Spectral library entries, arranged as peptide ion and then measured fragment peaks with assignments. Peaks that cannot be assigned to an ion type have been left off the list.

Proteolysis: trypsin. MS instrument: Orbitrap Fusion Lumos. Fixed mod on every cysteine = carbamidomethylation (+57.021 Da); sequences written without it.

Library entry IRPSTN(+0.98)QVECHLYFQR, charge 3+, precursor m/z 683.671
<pre>
175.119;12 <y1>
223.155;3 <int HL-CO>
251.150;4 <int HL>
253.166;28 <b2-NH3>
270.102;4 <int CH-CO>
270.192;15 <b2>
286.150;5 <y2-NH3>
298.097;7 <int CH>
303.177;5 <y2>
401.166;7 <int PSTN(+0.98)>
411.180;5 <int CHL>
427.140;3 <int ECH>
433.220;5 <y3-NH3>
450.246;19 <y3>
529.226;6 <int PSTN(+0.98)Q>
555.325;5 <b5>
574.246;3 <int CHLY>
596.282;5 <y4-NH3>
613.308;84 <y4>
670.352;75 <b6>
681.321;3 <y10-H2O²⁺>
726.392;84 <y5>
770.410;5 <a7>
798.409;85 <b7>
846.424;4 <y6-NH3>
863.450;65 <y6>
869.482;21 <a8>
897.477;29 <b8>
998.526;23 <a9>
1009.493;7 <b9-NH3>
1023.481;65 <y7>
1026.518;59 <b9>
1134.512;14 <y8-H2O>
1152.525;58 <y8>
1158.555;24 <a10>
1169.530;5 <b10-NH3>
1186.549;39 <b10>
1251.593;12 <y9>
1295.615;22 <a11>
1323.602;26 <b11>
1362.635;10 <y10-NH3>
1379.647;4 <y10>
1408.699;8 <a12>
1436.694;12 <b12>
1682.754;3 <y13>
1762.792;3 <y14-NH3>
1779.807;15 <y14>
1918.881;4 <y15-NH3>
2048.989;100 <precursor>
</pre>
Assignment confidence: 99%